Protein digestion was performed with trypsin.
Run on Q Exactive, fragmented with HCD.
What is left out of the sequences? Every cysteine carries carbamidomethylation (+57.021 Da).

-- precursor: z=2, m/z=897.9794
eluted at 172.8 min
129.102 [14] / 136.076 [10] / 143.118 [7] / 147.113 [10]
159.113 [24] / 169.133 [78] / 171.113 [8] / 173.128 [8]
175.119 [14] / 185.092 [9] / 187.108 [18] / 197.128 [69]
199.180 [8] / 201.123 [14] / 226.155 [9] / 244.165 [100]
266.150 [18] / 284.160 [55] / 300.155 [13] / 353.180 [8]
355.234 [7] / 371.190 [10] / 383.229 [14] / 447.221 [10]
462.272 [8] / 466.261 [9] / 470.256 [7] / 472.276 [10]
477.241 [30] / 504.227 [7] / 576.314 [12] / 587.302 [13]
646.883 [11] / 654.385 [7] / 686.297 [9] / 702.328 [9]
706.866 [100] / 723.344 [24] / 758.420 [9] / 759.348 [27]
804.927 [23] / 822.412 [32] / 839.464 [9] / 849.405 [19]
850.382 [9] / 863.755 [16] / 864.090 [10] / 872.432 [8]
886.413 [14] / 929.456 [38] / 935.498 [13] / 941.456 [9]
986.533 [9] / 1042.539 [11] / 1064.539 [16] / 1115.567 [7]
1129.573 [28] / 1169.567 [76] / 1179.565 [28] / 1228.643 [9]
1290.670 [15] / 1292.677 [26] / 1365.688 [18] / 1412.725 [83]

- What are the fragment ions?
  y1 +K at 147.113, y2 +P at 244.165, y4 +LD at 472.276, y5 +D at 587.302, y6 +N[Deamidated] at 702.328, y7 +G at 759.348, y8 +L at 872.432, y9 +G at 929.456, y10 +L at 1042.539, y11 +S at 1129.573, y12 +V at 1228.643, y14 +PS at 1412.725, y14++ at 706.866, y16++ +PV at 804.927, b2 +SV at 187.108, b3 +P at 284.160, b4 +V at 383.229, y1-H2O at 129.102, y2-H2O at 226.155, b3-H2O at 266.150, b5-H2O at 462.272, a2 at 159.113, a4 at 355.234, int LG-CO at 143.118, int VP-CO at 169.133, int LG at 171.113, int SL-CO at 173.128, int PS at 185.092, int VP at 197.128, int SL at 201.123, int PSVS at 371.190

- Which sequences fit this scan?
  #1 SVPVPSVSLGLGN[Deamidated]DLDPK (confidence 99%)